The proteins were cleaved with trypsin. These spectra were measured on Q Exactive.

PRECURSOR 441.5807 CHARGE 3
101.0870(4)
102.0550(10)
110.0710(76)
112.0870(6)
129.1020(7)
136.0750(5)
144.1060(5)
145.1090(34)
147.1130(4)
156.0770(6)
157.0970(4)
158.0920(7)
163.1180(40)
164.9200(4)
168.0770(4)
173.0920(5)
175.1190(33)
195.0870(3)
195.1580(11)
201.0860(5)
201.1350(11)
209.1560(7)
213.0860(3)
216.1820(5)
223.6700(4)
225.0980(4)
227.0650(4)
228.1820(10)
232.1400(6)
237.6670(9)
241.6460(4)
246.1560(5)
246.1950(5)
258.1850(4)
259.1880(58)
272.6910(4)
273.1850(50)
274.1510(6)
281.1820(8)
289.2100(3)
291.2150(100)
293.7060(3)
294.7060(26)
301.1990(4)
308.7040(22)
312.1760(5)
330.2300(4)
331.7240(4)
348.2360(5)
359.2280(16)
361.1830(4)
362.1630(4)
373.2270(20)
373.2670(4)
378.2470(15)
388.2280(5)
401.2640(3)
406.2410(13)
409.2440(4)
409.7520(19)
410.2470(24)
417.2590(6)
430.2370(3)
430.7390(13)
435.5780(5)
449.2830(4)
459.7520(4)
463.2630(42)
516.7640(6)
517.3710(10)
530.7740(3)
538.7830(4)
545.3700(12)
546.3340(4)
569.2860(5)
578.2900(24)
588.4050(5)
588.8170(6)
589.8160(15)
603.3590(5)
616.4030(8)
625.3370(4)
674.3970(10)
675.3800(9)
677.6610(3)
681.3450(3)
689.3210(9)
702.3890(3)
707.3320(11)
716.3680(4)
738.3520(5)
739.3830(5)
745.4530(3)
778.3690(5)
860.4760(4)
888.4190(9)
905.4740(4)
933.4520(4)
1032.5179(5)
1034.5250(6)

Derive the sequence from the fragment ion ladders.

The neutral mass of the precursor (m/z 441.5807, 3+) is 1321.720 Da.

y series, read from the C-terminus, beginning at water plus a proton (19.018):
y1 291.2150: +272.1972 = K(+144.10)
y2 406.2410: +115.0260 = D
y3 463.2630: +57.0220 = G
y4 578.2900: +115.0270 = D
y5 707.3320: +129.0420 = E
y6 778.3690: +71.0370 = A
Beyond the last y ion, up to the whole peptide (MH+): 544.36 = a mass that would fit K(+144.10) + Q, after taking off the terminal +144.10

b ions in order from the N-terminus, measured from a proton (1.007):
b? 545.3700: +544.3627 = a mass that would fit K(+144.10) + Q, after taking off the terminal +144.10
b? 616.4030: +71.0330 = A
b? 860.4760: +244.0730 = a mass that would fit D + E, or M(+15.99) + P
b? 1032.5179: +172.0419 = a mass that would fit D + G
Last b -> MH+ - H2O (whole peptide): 272.20 = K(+144.10)

Sequence with mass gaps: [gap 544.3627]AEDGDK(+144.10).

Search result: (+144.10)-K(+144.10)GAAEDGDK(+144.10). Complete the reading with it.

544.3627 = (+144.10)-K(+144.10)GA (calculated 544.358)
Peptide mass: 1321.720 Da (calculated).

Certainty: confident
Labelled peaks: Imm-E = 102.06, cleaved tag = 145.11, b1(2+) = 209.16, b2(2+) = 237.67, b3(2+) = 273.19, y1 = 291.22, b4(2+) = 308.70, b5(2+) = 373.23, y2-H2O = 388.23, y2 = 406.24, b6(2+) = 430.74, parent-H2O(3+) = 435.58, y3 = 463.26, b8(2+) = 516.76, a3 = 517.37, b3 = 545.37, y4 = 578.29, a4 = 588.41, b4 = 616.40, y5-H2O = 689.32, y5 = 707.33, y6 = 778.37, b6 = 860.48, y8-H2O = 888.42, b8 = 1032.52